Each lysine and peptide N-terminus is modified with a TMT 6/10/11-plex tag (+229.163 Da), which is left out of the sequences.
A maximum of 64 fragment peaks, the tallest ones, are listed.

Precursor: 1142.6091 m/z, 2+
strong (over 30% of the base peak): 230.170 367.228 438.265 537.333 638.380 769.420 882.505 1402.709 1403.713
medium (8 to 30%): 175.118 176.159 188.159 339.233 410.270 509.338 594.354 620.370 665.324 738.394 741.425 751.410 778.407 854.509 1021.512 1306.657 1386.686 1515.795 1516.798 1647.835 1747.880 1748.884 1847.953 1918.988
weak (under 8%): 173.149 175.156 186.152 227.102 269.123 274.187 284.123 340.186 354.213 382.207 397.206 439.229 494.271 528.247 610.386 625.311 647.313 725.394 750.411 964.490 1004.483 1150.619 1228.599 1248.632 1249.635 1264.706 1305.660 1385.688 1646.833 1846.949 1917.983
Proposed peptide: HAVTMLPGGGIGPELMGYVR
Confidence in the match: very strong
Alternatives: -
PTMs: only the fixed ones
Precursor error: -1.5 ppm
Share of listed intensity explained: 90%
Bonds covered: 17 of 19
Stretches of unproven order: P13-E14
What each peak is:
175.118 y_1
274.187 y_2
494.271 y_4
625.311 y_5
738.394 y_6
964.490 y_8
1021.512 y_9
1248.632 y_12
1305.660 y_13
1402.709 y_14
1515.795 y_15
1646.833 y_16
1747.880 y_17
1846.949 y_18
1917.983 y_19
367.228 b_1
438.265 b_2
537.333 b_3
638.380 b_4
769.420 b_5
882.505 b_6
1150.619 b_10
1847.953 b_17
1004.483 y_9-NH3
1385.688 y_14-NH3
620.370 b_4-H2O
751.410 b_5-H2O
339.233 a_1
410.270 a_2
509.338 a_3
610.386 a_4
741.425 a_5
854.509 a_6
227.102 int PE
269.123 int PGGG
284.123 int GPE
340.186 int PEL
382.207 int PGGGI
397.206 int IGPE
439.229 int PGGGIG
528.247 int PELMG
230.170 intact tag
1249.635 y_12 isotope
1306.657 y_13 isotope
1386.686 y_14-NH3 isotope
1403.713 y_14 isotope
1516.798 y_15 isotope
1647.835 y_16 isotope
1748.884 y_17 isotope

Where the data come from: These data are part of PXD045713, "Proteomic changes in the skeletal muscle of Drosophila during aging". Sample: Drosophila melanogaster. Experimental condition: run type: fraction series; strain: w1118; material: thorax (skeletal muscle), male; mixed conditions: age 1 week and 8 weeks; fraction: 4. Proteolytic enzyme: trypsin. Setup: Orbitrap Fusion, HCD.